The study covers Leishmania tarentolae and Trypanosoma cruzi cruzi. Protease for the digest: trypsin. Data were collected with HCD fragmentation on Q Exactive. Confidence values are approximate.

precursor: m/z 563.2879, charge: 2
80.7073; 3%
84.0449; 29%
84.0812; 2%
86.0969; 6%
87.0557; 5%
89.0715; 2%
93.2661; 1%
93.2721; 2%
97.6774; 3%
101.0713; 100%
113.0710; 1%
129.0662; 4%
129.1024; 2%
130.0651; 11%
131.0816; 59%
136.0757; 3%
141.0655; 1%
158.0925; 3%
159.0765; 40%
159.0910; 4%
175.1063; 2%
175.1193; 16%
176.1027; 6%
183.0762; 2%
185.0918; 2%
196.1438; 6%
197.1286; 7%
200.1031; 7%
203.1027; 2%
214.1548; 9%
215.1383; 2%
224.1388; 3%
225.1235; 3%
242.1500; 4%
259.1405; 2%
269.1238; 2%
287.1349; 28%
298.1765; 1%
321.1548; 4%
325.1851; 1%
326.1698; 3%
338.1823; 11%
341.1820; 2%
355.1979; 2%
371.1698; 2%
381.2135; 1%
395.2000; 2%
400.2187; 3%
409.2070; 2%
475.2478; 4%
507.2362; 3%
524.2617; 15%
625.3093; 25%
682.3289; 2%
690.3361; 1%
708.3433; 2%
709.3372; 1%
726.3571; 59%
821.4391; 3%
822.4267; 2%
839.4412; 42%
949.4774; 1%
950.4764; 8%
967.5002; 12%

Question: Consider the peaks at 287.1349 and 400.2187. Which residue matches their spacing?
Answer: It works out to 113.0838, which fits leucine or isoleucine (L/I) (residue mass 113.0841).

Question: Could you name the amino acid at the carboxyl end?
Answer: Residue: arginine (R).

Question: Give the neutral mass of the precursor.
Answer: That works out to 1124.561 Da: (m/z − 1.00728) × 2.

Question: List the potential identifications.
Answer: SAQLTTWYR
Est. probability: 99%
Other candidates: n/a

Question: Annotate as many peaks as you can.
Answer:
84.0449  immonium Q-17
86.0969  immonium L/I
101.0713  immonium Q
131.0816  a2
136.0757  immonium Y
141.0655  b2-18
158.0925  y1-17
159.0765  b2
159.0910  immonium W
175.1063  TT-28 internal
175.1193  y1
185.0918  TT-18 internal
197.1286  LT-18 internal
200.1031  AQ internal
203.1027  TT internal
214.1548  QL-28 internal
215.1383  LT internal
242.1500  QL internal
259.1405  a3
269.1238  b3-18
287.1349  b3
321.1548  y2-17
338.1823  y2
400.2187  b4
475.2478  y7-18^2+
507.2362  y3-17
524.2617  y3
625.3093  y4
708.3433  y5-18
709.3372  y5-17
726.3571  y5
839.4412  y6
950.4764  y7-17
967.5002  y7

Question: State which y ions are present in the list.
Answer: y1, y2, y3, y4, y5, y6 and y7.

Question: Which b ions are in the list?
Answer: b2, b3 and b4.

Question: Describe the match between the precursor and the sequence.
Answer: The expected m/z is 563.2880, making the error -0.2 ppm.